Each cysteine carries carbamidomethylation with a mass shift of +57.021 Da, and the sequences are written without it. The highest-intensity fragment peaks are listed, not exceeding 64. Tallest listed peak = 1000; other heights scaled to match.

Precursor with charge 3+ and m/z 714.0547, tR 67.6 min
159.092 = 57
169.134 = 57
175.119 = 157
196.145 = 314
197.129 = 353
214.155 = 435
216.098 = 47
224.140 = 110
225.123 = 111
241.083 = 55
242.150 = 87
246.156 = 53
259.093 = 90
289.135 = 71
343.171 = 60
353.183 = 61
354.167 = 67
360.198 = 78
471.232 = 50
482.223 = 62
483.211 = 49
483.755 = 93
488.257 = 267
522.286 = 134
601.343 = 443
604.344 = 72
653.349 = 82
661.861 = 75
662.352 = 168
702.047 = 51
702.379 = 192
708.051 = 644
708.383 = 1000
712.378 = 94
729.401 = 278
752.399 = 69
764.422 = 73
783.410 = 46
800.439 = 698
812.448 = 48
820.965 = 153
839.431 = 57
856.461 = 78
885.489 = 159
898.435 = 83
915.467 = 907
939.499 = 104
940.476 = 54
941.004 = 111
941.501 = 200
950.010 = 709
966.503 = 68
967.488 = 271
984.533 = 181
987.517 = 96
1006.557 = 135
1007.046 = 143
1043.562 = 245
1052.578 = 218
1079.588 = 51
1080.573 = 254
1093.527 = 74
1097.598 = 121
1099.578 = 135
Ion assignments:
175.12 y1
214.16 a2
216.10 internal SQ
224.14 b2-H2O
225.12 b2-NH3
241.08 internal EE-H2O
242.15 b2
246.16 y2
259.09 internal EE
343.17 y3-NH3
353.18 b3-H2O
354.17 b3-NH3
360.20 y3
471.23 y4-NH3
482.22 b4-H2O
483.21 b4-NH3
483.76 b8-H2O^2+
488.26 y4
522.29 y9^2+
601.34 y5
604.34 b10-H2O^2+
661.86 b11-H2O^2+
662.35 b11-NH3^2+
708.05 prec-H2O^3+
708.38 prec-NH3^3+
712.38 y6-NH3
729.40 y6
752.40 b6-NH3
764.42 y13^2+
783.41 y7-NH3
800.44 y7
812.45 y14-NH3^2+
820.97 y14^2+
839.43 b7-NH3
856.46 b7
885.49 y15^2+
898.44 y8-NH3
915.47 y8
939.50 b16-NH3^2+
941.00 y16-H2O^2+
941.50 y16-NH3^2+
950.01 y16^2+
966.50 b8-H2O
967.49 b8-NH3
1006.56 y17^2+
1043.56 y9
1079.59 b9-H2O
1080.57 b9-NH3
1097.60 b9
Peptide matches:
1. QIEELRSQIKDAQLQNAR, probability 99%
Mods: none | Precursor mass error: +1.2 ppm | Cleavages seen: 15 of 17 | Protein match: Keratin, type I cytoskeletal 20 (KRT20, P35900) | Species: Homo sapiens | Measured neutral mass: 2139.142 Da | Residues whose order the peaks leave open: R6-S7, Q8-I9

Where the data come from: The sample material stems from Homo sapiens. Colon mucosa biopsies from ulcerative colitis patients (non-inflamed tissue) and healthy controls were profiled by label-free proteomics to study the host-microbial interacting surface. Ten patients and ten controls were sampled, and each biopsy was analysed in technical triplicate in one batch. Sample conditions: material: colon mucosa biopsy (sigmoid); clinical group: ulcerative colitis (non-inflamed tissue); method: nanoLC C18, Q Exactive Plus, positive DDA, label-free. Proteins were digested with trypsin. The technique used to fragment the peptides was HCD.